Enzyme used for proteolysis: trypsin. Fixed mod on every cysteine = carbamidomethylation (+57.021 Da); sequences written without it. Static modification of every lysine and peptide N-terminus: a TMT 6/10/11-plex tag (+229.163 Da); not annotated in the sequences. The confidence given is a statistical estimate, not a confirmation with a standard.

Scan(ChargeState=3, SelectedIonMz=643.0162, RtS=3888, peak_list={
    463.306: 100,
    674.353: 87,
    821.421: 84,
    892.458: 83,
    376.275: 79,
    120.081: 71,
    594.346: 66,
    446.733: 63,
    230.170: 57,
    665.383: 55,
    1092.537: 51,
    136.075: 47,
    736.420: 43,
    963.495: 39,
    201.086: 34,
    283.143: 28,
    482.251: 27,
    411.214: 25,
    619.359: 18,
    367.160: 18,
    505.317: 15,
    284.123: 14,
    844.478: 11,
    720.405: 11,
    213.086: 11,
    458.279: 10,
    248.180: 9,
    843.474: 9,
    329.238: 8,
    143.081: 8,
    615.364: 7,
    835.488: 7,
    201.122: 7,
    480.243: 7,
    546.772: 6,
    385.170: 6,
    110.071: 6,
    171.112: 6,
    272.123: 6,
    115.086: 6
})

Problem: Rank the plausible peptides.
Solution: VETDFAAEVAAMSK
Confidence: 99%
Alternatives: none

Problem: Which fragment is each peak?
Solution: 115.086 int. AA-CO; 120.081 immonium F; 143.081 int. AA; 171.112 int. VA; 201.086 int. AE; 230.170 tag ion; 272.123 int. AAE; 329.238 b1; 376.275 y1; 458.279 b2; 463.306 y2; 594.346 y3; 665.383 y4; 674.353 b4; 736.420 y5; 821.421 b5; 835.488 y6; 892.458 b6; 963.495 b7; 1092.537 b8

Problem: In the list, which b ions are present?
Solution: b1, b2, b4, b5, b6, b7 and b8.